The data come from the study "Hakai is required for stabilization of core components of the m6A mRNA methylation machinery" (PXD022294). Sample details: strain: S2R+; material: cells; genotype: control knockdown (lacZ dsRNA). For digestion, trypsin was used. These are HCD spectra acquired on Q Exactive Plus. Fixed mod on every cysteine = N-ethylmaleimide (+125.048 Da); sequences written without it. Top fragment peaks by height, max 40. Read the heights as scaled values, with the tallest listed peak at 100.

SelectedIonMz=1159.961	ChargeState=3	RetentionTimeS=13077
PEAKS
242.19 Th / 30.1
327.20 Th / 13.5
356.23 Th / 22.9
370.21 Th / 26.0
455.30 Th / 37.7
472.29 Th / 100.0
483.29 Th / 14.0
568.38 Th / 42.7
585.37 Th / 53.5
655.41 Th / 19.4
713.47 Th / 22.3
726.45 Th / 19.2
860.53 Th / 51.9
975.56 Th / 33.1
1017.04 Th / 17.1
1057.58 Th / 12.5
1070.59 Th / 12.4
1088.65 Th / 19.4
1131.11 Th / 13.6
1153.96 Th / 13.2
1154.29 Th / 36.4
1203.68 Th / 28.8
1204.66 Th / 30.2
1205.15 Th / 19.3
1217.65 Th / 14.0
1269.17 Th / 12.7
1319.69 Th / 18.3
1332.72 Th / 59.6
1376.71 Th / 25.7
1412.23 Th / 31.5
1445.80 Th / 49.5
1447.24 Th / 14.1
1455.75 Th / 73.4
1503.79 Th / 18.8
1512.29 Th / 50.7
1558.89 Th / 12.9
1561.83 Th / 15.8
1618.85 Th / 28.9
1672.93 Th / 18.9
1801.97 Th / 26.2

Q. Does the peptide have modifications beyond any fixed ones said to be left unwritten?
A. Nope.

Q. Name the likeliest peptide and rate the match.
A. LKNVLSANTEFFAQIENLIEDIDFKLPVTR (prob. 0.99)

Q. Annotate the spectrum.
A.
242.19: b2
327.20: int NVL
356.23: b3
455.30: b4
472.29: y4
568.38: b5
585.37: y5
655.41: b6
713.47: y6
726.45: b7
860.53: y7
975.56: y8
1017.04: b18 2+
1057.58: y18 2+
1070.59: b10
1088.65: y9
1131.11: y19 2+
1153.96: prec-H2O 3+
1154.29: prec-NH3 3+
1203.68: y10
1217.65: b11
1269.17: y21 2+
1319.69: y22 2+
1332.72: y11
1376.71: y23 2+
1412.23: y24 2+
1445.80: y12
1447.24: b25 2+
1455.75: y25 2+
1503.79: b26 2+
1512.29: y26 2+
1558.89: y13
1561.83: y27 2+
1618.85: y28 2+
1672.93: y14
1801.97: y15

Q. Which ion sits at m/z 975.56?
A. m/z 975.56: y8, the last 8 residues (DFKLPVTR), charge 1+.

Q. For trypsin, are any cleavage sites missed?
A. 2 (after K2 and K25).

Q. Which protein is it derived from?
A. Hypoxia up-regulated protein 1 (Grp170, O46067), residues 302 to 331; it is shared, with other genes numbering 1.

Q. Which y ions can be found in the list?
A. y4, y5, y6, y7, y8, y9, y10, y11, y12, y13, y14, y15, y18, y19, y21, y22, y23, y24, y25, y26, y27 and y28.